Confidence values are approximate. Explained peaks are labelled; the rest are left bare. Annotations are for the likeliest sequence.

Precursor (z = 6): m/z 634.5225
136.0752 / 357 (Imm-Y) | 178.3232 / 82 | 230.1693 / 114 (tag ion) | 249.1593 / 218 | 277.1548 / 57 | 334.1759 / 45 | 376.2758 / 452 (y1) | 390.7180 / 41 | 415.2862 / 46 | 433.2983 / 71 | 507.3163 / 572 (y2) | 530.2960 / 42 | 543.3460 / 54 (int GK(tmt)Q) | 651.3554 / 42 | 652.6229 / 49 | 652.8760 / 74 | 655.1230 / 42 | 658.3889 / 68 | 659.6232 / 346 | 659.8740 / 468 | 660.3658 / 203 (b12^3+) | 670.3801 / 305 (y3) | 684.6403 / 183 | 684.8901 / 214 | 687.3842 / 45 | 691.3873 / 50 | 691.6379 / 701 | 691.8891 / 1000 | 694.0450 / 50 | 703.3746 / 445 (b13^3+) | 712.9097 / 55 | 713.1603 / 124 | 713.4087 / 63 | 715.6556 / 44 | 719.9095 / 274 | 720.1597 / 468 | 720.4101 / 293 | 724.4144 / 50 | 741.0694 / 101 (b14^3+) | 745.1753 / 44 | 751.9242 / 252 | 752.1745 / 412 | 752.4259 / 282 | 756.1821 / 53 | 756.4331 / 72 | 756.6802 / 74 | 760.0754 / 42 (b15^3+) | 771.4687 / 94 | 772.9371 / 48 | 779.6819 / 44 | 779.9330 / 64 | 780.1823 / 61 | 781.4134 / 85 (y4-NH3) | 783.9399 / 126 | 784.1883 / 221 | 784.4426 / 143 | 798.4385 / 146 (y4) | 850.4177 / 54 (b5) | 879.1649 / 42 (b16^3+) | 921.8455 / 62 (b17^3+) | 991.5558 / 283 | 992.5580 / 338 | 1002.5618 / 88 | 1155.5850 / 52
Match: (tmt)-FQESEERPK(tmt)LFEELGK(tmt)QIQQYMK(tmt) [0.99]
Formula: C161[13C]16H281N37[15N]4O48S
Error: -0.9 ppm
Share of listed intensity explained: 27%
Backbone bonds with an ion: 11 of 22
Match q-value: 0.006

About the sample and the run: The sample was prepared from Homo sapiens. Experimental condition: material: cultured cells. The digestion used trypsin. Instrument = Orbitrap Fusion Lumos; fragmentation = HCD.